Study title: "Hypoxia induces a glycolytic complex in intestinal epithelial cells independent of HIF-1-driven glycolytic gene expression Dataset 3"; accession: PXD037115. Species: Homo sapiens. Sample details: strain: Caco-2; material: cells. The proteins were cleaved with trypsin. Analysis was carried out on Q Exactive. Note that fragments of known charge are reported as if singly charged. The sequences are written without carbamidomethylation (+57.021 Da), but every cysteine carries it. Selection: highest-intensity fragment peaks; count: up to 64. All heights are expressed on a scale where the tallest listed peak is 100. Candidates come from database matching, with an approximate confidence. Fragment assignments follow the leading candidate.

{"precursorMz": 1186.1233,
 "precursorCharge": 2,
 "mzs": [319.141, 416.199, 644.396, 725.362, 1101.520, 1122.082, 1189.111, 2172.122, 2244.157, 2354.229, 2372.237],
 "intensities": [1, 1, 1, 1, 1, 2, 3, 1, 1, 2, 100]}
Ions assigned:
y6	644.396
b3	319.141
b10-NH3	1101.520
Leading candidate: NGFIQSLKDDPS(-18.01)VSKEILAEAK 10%; or NGFIQSLKDDPSVS(-18.01)KEILAEAK 10%; or NGFIQS(-18.01)LKDDPSVSKEILAEAK 10%; or NGFIQSLKDDPSVSKE(-18.01)ILAEAK 5%; or something else 65%
Positional isomers that this scan does not fully resolve.
Observed mass: 2370.232 Da